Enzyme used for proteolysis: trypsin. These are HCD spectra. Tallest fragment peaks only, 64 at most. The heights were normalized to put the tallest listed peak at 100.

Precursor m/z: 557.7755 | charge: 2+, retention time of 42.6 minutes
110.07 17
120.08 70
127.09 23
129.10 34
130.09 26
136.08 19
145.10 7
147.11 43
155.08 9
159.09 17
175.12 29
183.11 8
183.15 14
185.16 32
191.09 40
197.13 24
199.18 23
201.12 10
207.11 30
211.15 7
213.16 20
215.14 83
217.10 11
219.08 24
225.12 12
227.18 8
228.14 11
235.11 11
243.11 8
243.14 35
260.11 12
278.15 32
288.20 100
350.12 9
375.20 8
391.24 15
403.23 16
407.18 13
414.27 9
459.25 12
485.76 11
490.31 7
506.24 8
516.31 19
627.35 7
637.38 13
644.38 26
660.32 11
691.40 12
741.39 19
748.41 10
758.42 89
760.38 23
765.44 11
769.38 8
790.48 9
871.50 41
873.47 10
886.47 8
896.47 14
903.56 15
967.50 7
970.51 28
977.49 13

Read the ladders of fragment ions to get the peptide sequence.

The precursor has m/z 557.7755 and charge 2+, which gives a neutral mass of 1113.536 Da.

y ions read from the C-terminal end; the starting point is water plus a proton (19.018):
y1 147.11: +128.09 = K
y2 278.15: +131.04 = M
y3 391.24: +113.09 = L/I
y4 490.31: +99.07 = V
y5 637.38: +147.07 = F
y7 896.47: +259.09 = a gap that may be M + Q (this step gives no order)
y8 967.50: +71.03 = A
Step from the last y ion to MH+: 147.04 = M(+15.99)

b series (read from the N-terminus; start 1.007, a proton):
b2 219.08: +218.07 = a gap that may be A + M(+15.99), or M + S (this step gives no order)
b3 350.12: +131.04 = M

From b 350.12, y 637.38 and the neutral mass: 128.05 = Q

Calculated mass 1113.538 Da; matched peptide M(ox)AMQFVIMK. These steps cannot tell L from I.

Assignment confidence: 0.99
Assigned peaks: 120.08 is F immonium | 129.10 is y1-H2O | 130.09 is y1-NH3 | 147.11 is y1 | 155.08 is b2-CH4SO | 191.09 is a2 | 219.08 is b2 | 278.15 is y2 | 350.12 is b3 | 375.20 is int(QFV) | 391.24 is y3 | 407.18 is int(MQF) | 490.31 is y4 | 506.24 is int(MQFV) | 637.38 is y5 | 660.32 is b6-CH4SO | 748.41 is y6-NH3 | 896.47 is y7 | 967.50 is y8